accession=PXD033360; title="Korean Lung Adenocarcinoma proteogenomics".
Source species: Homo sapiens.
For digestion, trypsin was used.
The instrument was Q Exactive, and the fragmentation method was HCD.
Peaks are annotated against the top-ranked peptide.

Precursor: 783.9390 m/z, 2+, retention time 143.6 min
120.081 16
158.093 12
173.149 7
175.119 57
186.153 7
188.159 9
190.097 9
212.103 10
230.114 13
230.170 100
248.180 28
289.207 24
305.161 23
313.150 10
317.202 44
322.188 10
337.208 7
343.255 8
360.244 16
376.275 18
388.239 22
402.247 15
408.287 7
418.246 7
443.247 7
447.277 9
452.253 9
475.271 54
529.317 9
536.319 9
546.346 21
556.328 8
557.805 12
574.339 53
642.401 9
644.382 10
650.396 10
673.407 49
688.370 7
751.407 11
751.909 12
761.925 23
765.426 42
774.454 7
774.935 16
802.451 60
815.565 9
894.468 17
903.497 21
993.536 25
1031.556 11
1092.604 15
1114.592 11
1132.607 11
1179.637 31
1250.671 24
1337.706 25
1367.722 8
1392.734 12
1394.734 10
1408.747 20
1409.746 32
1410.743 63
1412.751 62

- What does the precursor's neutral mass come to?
  Computed: 1565.863 Da. Method: (m/z − 1.00728) × 2.

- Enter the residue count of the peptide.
  It has 12 residues.

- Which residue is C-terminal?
  Residue: arginine (R).

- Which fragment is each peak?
  175.12 [y1 +R] | 322.19 [y2 +F] | 536.32 [y4 +TL] | 765.43 [y6 +TQ] | 894.47 [y7 +E] | 993.54 [y8 +V] | 1092.60 [y9 +V] | 1179.64 [y10 +S] | 1250.67 [y11 +A] | 317.20 [b1 +(+229.16)-S] | 388.24 [b2 +A] | 475.27 [b3 +S] | 574.34 [b4 +V] | 673.41 [b5 +V] | 802.45 [b6 +E] | 903.50 [b7 +T] | 1031.56 [b8 +Q] | 1132.61 [b9 +T] | 158.09 [y1-NH3] | 305.16 [y2-NH3] | 418.25 [y3-NH3] | 556.33 [b4-H2O] | 1114.59 [b9-H2O] | 289.21 [a1] | 360.24 [a2] | 447.28 [a3] | 546.35 [a4] | 774.45 [a6] | 774.94 [precursor-H2O^2] | 212.10 [int TQ-H2O] | 230.11 [int TQ] | 120.08 [Imm-F] | 230.17 [intact tag]

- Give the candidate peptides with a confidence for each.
  (+229.16)-SASVVETQTLFR [99%]

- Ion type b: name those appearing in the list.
  b1, b2, b3, b4, b5, b6, b7, b8 and b9.

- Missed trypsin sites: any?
  No.

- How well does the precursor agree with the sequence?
  Calculated m/z: 783.9381; error: +1.2 ppm.